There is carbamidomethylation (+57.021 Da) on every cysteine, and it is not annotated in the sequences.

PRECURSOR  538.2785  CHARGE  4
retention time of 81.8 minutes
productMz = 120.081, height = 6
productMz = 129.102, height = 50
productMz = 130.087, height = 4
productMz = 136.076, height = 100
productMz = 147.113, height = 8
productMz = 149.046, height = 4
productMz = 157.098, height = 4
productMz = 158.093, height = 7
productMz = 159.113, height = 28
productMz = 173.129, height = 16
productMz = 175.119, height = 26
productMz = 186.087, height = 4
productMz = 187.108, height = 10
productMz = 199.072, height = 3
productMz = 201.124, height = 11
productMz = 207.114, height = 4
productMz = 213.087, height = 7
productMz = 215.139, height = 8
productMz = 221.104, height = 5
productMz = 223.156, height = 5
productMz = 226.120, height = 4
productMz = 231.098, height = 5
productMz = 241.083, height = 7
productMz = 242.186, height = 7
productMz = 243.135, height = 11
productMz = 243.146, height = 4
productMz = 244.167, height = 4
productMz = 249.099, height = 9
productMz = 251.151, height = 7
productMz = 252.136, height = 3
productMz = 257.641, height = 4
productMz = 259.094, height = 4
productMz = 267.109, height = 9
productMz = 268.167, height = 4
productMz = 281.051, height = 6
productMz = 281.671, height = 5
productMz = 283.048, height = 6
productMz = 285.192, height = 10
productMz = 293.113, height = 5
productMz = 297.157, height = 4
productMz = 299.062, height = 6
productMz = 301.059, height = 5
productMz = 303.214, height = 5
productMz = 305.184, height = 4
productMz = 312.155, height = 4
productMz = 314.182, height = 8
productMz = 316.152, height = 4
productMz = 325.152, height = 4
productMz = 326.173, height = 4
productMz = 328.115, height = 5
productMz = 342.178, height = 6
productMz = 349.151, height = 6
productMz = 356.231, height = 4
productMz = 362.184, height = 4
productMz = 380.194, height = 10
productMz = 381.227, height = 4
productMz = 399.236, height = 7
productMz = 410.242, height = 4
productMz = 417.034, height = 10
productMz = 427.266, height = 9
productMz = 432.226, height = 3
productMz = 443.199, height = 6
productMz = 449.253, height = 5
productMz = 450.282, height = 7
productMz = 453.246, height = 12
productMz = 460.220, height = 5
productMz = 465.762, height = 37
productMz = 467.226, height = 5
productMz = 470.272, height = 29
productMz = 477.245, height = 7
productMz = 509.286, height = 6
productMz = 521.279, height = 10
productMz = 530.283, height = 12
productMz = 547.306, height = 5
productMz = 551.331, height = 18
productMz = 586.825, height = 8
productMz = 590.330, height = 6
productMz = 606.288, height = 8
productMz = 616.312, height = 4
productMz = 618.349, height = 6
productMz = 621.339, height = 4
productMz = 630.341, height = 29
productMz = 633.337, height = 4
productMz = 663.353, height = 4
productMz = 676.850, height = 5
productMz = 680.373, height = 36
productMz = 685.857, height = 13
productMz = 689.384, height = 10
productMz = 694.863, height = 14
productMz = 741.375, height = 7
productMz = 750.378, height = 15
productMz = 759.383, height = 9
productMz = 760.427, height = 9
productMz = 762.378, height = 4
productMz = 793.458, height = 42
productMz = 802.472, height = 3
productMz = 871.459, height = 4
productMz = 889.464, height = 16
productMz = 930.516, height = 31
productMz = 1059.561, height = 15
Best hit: (+43.01)-LKNAYEESLEHLETFKR
Estimated probability: 99%
Alternatives: none
Mods: carbamylation on the N-terminus | Molecular formula: C95H148N26O31 | Share of listed intensity explained: 72% | Observed mass: 2149.085 Da | Order not fixed by the main ion series: none
Interpreted peaks:
mz,ion
120.08,imm. F
129.10,a1
136.08,imm. Y
157.10,b1
158.09,y1-NH3
173.13,internal SL-CO
175.12,y1
186.09,internal NA
201.12,internal SL
213.09,internal ET-H2O
215.14,internal LE-CO
223.16,internal HL-CO
231.10,internal ET
241.08,internal EE-H2O
243.14,internal LE
243.15,internal KN
249.10,internal EH-H2O
251.15,internal HL
259.09,internal EE
267.11,internal EH
268.17,b2-NH3
285.19,b2
293.11,internal YE
303.21,y2
314.18,internal KNA
349.15,internal NAY
362.18,internal LEH-H2O
380.19,internal LEH
381.23,b3-H2O
399.24,b3
450.28,y3
453.25,b4-NH3
465.76,y7²⁺
467.23,internal SLEH
470.27,b4
477.25,internal KNAY
521.28,y8-H2O²⁺
530.28,y8²⁺
551.33,y4
586.83,y9²⁺
616.31,b5-NH3
621.34,y10-H2O²⁺
630.34,y10²⁺
633.34,b5
663.35,y5-NH3
680.37,y5
685.86,y11-H2O²⁺
694.86,y11²⁺
750.38,y12-H2O²⁺
759.38,y12²⁺
762.38,b6
793.46,y6
930.52,y7
1059.56,y8

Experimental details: The sample comes from Homo sapiens. Conditions of this sample: clinical group: histologically normal; time: fetal; material: heart; extract: basic reversed-phase peptide fractionation; method: basic reversed-phase fractionation, LTQ Orbitrap Elite; fraction: 05. Enzyme used for proteolysis: trypsin. Frag. method: HCD.